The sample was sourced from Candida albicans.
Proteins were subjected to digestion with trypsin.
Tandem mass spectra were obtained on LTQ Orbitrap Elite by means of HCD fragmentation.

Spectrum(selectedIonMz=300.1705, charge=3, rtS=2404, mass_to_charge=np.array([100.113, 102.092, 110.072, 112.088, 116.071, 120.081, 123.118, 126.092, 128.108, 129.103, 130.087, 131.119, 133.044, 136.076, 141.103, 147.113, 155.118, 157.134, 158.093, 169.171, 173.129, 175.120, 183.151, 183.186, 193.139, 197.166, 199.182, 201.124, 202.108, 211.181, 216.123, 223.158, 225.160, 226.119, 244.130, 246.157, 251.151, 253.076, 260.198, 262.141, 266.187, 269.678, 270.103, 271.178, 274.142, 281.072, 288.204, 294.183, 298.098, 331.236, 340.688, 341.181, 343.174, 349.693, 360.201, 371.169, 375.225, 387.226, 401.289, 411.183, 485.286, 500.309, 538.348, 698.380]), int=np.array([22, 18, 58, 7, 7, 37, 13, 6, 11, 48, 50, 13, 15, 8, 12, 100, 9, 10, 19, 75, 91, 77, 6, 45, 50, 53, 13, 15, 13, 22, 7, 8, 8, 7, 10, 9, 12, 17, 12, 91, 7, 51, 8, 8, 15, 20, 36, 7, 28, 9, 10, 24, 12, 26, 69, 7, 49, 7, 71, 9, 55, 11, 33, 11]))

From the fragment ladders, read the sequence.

At charge 3+, a precursor m/z of 300.1705 gives a neutral mass of 897.490 Da.

y ladder, read from the C-terminal end, beginning with water plus a proton (19.018):
y1 175.120: +156.102 = R
y2 288.204: +113.084 = L/I
y3 401.289: +113.085 = L/I
y4 538.348: +137.059 = H
y5 698.380: +160.032 = C(+57.02)
From: last y ion; to: whole peptide (MH+); difference: 200.12 = maybe L/I + S, or T + V; order not shown

These steps get as far as [200.12 Da]C[Carbamidomethyl]HLLR, leaving the gaps open. Mass does not tell L from I, so L stands for either.

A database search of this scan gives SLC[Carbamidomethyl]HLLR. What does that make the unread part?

The gap of 200.12 is SL, calculated 200.116.
The whole peptide comes to 897.485 Da, against 897.490 measured.

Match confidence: near certain
Peak assignments: 175.12 = y1 +R | 288.20 = y2 +L | 401.29 = y3 +L | 538.35 = y4 +H | 269.68 = y4^2 | 698.38 = y5 +C[Carbamidomethyl] | 349.69 = y5^2 | 201.12 = b2 +SL | 158.09 = y1-NH3 | 271.18 = y2-NH3 | 341.18 = y5-NH3^2 | 173.13 = a2 | 411.18 = LC[Carbamidomethyl]H internal | 110.07 = imm. H | 112.09 = imm. R-NH3 | 133.04 = imm. C(cam)